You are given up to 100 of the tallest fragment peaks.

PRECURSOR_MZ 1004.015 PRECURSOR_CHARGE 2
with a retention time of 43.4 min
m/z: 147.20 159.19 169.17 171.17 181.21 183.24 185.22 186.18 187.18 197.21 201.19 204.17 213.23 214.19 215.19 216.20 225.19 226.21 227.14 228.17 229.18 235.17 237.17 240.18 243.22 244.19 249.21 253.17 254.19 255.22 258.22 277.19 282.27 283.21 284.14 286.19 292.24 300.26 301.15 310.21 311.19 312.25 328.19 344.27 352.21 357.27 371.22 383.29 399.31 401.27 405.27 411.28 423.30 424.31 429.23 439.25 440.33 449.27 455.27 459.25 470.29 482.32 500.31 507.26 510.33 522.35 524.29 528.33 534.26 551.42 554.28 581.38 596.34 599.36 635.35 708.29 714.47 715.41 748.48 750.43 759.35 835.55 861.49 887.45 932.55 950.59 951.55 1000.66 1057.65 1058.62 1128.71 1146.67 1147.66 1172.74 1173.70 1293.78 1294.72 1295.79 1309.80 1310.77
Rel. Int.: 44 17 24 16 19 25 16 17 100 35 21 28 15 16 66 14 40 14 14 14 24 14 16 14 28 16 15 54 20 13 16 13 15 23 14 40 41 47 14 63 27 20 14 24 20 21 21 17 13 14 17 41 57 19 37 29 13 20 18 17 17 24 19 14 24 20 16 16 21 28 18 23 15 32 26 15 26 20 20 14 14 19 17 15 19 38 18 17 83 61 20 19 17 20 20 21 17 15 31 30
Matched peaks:
147.20	y_1
215.19	a_2
225.19	b_2-H2O
243.22	b_2
282.27	b_3-H2O
292.24	y_2-H2O
300.26	b_3
310.21	y_2
401.27	a_4
411.28	b_4-H2O
423.30	y_3
424.31	y_3 M+1
429.23	b_4
500.31	a_5
510.33	b_5-H2O
528.33	b_5
551.42	y_4
581.38	b_6-H2O
599.36	b_6
714.47	y_5
835.55	b_8
861.49	y_6
932.55	b_9-H2O
950.59	b_9
951.55	b_9 M+1
1057.65	y_8
1058.62	y_8 M+1
1128.71	b_11-H2O
1146.67	b_11
1147.66	b_11 M+1
1172.74	y_9
1293.78	b_12
1294.72	b_12 M+1
1309.80	y_10
1310.77	y_10 M+1
Ranked matches:
* ELGEVAVHDPVFYQLYK - 99%
Molecular formula: C95H139N21O27
Intensity explained: 46%
Bonds covered: 14 of 16
Protein's organism: Apis mellifera
Observed mass: 2006.015 Da
Stretches of unproven order: E1-L2, P10-V11

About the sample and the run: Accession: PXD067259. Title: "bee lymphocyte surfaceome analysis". Sample origin: Apis mellifera. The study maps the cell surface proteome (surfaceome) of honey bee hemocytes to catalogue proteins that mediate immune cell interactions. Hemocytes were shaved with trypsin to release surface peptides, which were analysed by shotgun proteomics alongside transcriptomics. Hemolymph hemocytes pelleted, washed with EDTA-DPBS or EDTA-ABC, cell-surface shaving with trypsin 1 h at 37°C, supernatant further digested 16 h, Omix tip cleanup; nano LC (uPAC column) on Orbitrap Exploris 240, 60 min DDA shotgun. The sample: material: hemocytes; extract: cell-surface tryptic shaving peptides. Protease: trypsin. The fragmentation method was HCD, and the measurements were made on Orbitrap Exploris 240. MS2 resolution: low (0.5 m/z tolerance).